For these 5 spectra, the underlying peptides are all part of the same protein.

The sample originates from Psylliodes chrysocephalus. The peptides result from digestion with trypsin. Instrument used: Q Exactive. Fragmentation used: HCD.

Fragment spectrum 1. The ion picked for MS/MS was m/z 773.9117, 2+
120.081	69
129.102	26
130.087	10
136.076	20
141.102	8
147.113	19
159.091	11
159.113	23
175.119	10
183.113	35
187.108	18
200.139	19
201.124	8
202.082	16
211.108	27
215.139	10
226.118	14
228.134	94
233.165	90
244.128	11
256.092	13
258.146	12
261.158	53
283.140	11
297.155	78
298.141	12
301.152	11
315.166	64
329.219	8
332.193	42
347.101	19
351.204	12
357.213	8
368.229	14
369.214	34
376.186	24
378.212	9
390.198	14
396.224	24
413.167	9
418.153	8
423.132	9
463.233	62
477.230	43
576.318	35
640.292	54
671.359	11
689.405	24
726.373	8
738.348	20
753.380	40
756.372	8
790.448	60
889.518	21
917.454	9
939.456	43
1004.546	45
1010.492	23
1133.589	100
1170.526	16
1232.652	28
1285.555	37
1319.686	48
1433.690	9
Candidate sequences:
1) LNSVEDVTLLMANK, probability 99%
Annotation: 147.113 (y1), 261.158 (y2), 332.193 (y3), 463.233 (y4), 576.318 (y5), 689.405 (y6), 790.448 (y7), 889.518 (y8), 1004.546 (y9), 1133.589 (y10), 1232.652 (y11), 1319.686 (y12), 228.134 (b2), 315.166 (b3), 129.102 (y1-H2O), 130.087 (y1-NH3), 244.128 (y2-NH3), 211.108 (b2-NH3), 297.155 (b3-H2O), 298.141 (b3-NH3), 396.224 (b4-H2O), 640.292 (b6-H2O), 200.139 (a2), 159.113 (internal SV-CO), 183.113 (internal VT-H2O), 187.108 (internal SV), 201.124 (internal VT), 202.082 (internal NS), 215.139 (internal TL), 283.140 (internal NSV-H2O), 301.152 (internal NSV)

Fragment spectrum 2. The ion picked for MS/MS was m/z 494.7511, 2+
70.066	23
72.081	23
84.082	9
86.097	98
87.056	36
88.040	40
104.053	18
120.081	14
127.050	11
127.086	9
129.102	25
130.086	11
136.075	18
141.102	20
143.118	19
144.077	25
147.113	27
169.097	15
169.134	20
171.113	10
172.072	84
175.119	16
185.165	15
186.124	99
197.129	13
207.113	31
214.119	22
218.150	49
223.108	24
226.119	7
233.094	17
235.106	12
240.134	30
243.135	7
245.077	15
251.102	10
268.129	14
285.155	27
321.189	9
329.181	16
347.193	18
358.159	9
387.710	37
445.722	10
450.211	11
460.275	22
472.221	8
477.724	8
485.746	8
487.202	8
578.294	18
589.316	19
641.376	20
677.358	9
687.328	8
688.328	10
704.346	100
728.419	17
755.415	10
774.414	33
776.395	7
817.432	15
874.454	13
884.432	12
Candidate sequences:
1) NGIDELEAK, probability 99%
Annotation: 147.113 (y1), 218.150 (y2), 347.193 (y3), 460.275 (y4), 589.316 (y5), 704.346 (y6), 817.432 (y7), 874.454 (y8), 172.072 (b2), 285.155 (b3), 129.102 (y1-H2O), 130.086 (y1-NH3), 329.181 (y3-H2O), 268.129 (b3-NH3), 87.056 (a1), 144.077 (a2), 485.746 (prec-H2O++), 143.118 (internal GI-CO), 171.113 (internal GI), 243.135 (internal EL), 245.077 (internal DE), 358.159 (internal IDE), 487.202 (internal DELE), 84.082 (immonium K-NH3), 86.097 (immonium L/I), 88.040 (immonium D)

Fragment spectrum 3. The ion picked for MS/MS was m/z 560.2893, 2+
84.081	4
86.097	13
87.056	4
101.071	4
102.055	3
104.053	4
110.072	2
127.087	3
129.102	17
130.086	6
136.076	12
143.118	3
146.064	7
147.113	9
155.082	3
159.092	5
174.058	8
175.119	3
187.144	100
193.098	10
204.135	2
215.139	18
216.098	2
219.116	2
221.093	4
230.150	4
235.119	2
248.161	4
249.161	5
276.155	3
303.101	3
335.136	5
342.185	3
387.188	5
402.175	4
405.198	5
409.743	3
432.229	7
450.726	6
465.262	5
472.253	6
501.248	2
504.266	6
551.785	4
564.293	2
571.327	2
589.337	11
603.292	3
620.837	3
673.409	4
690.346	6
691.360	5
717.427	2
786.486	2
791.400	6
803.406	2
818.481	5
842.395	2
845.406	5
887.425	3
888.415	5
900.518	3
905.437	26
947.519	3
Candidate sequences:
1) TINTWVEEK, probability 99%
Annotation: 147.113 (y1), 276.155 (y2), 405.198 (y3), 504.266 (y4), 690.346 (y5), 791.400 (y6), 905.437 (y7), 215.139 (b2), 129.102 (y1-H2O), 130.086 (y1-NH3), 387.188 (y3-H2O), 887.425 (y7-H2O), 888.415 (y7-NH3), 501.248 (y8-NH3++), 187.144 (a2), 216.098 (internal NT), 402.175 (internal NTW), 84.081 (immonium K-NH3), 86.097 (immonium L/I), 87.056 (immonium N), 102.055 (immonium E), 159.092 (immonium W)

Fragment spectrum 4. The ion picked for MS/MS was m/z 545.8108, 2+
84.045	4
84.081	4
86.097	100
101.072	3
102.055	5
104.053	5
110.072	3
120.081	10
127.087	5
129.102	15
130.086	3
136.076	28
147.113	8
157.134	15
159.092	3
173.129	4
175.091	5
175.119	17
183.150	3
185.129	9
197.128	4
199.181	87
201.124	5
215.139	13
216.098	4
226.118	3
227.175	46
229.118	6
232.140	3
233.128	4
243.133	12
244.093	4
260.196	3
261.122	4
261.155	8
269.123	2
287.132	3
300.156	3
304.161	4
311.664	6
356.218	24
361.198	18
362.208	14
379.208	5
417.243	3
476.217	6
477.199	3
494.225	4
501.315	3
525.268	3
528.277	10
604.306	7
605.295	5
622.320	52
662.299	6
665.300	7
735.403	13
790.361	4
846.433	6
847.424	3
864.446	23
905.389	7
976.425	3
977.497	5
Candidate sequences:
1) LLELPYTNK, probability 99%
Annotation: 147.113 (y1), 261.155 (y2), 362.208 (y3), 525.268 (y4), 622.320 (y5), 311.664 (y5++), 735.403 (y6), 864.446 (y7), 227.175 (b2), 356.218 (b3), 129.102 (y1-H2O), 130.086 (y1-NH3), 604.306 (y5-H2O), 605.295 (y5-NH3), 846.433 (y7-H2O), 847.424 (y7-NH3), 199.181 (a2), 215.139 (internal LE-CO), 216.098 (internal TN), 233.128 (internal PY-CO), 243.133 (internal LE), 261.122 (internal PY), 476.217 (internal PYTN), 84.045 (immonium E-H2O), 84.081 (immonium K-NH3), 86.097 (immonium L/I), 102.055 (immonium E), 136.076 (immonium Y)

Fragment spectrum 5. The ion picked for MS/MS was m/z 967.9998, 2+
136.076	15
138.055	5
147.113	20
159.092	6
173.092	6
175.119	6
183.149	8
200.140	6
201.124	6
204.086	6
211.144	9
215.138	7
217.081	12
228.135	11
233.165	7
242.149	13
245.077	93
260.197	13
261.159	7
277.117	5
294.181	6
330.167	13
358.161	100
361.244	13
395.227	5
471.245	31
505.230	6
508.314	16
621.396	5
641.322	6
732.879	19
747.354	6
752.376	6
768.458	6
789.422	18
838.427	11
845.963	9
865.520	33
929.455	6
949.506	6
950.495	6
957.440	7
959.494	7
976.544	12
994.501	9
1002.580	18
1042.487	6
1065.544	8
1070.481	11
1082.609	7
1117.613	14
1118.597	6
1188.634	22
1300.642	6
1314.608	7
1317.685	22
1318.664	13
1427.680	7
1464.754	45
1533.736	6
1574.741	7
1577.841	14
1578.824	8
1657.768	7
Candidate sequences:
1) DEIIFEADHPFIFTLK, probability 99%
Annotation: 147.113 (y1), 260.197 (y2), 361.244 (y3), 508.314 (y4), 621.396 (y5), 768.458 (y6), 865.520 (y7), 1002.580 (y8), 1117.613 (y9), 1188.634 (y10), 1317.685 (y11), 1464.754 (y12), 732.879 (y12++), 1577.841 (y13), 789.422 (y13++), 845.963 (y14++), 245.077 (b2), 358.161 (b3), 471.245 (b4), 747.354 (b6), 1070.481 (b9), 1314.608 (b11), 1427.680 (b12), 1574.741 (b13), 1300.642 (y11-NH3), 1657.768 (b14-H2O), 217.081 (a2), 330.167 (a3), 1042.487 (a9), 959.494 (prec-NH3++), 215.138 (internal TL), 233.165 (internal IF-CO), 261.159 (internal IF), 277.117 (internal FE)

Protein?
Serpin domain-containing protein (PSYICH_LOCUS9422, A0A9P0D215).

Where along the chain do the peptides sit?
LNSVEDVTLLMANK (142-155), TINTWVEEK (194-202), LLELPYTNK (279-287), NGIDELEAK (300-308), DEIIFEADHPFIFTLK (409-424).

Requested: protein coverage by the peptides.
Coverage 13% (57/449 residues).